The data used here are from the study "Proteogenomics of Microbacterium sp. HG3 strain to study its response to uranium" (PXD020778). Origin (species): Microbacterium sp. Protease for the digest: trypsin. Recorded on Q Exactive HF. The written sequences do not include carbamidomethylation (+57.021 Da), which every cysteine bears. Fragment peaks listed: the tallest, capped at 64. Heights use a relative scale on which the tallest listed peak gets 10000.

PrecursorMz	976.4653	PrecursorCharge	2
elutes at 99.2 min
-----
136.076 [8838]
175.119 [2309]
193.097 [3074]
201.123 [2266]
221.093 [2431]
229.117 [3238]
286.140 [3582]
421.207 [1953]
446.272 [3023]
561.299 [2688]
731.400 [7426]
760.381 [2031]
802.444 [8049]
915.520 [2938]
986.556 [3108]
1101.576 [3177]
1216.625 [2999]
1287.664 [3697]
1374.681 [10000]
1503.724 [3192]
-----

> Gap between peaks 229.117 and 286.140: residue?
Gap: 57.023 | Match: glycine (G) | Residue mass: 57.021

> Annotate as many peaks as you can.
136.08 = Imm-Y, 175.12 = y1, 193.10 = GY-CO internal, 201.12 = a2, 221.09 = GY internal, 229.12 = b2, 286.14 = b3, 446.27 = y4, 561.30 = y5, 731.40 = y7, 802.44 = y8, 915.52 = y9, 986.56 = y10, 1101.58 = y11, 1216.63 = y12, 1287.66 = y13, 1374.68 = y14, 1503.72 = y15

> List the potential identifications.
DLGYESADDALAAVDATVR
Chance of being right: 99%

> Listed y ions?
y1, y4, y5, y7, y8, y9, y10, y11, y12, y13, y14 and y15.

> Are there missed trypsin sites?
None present.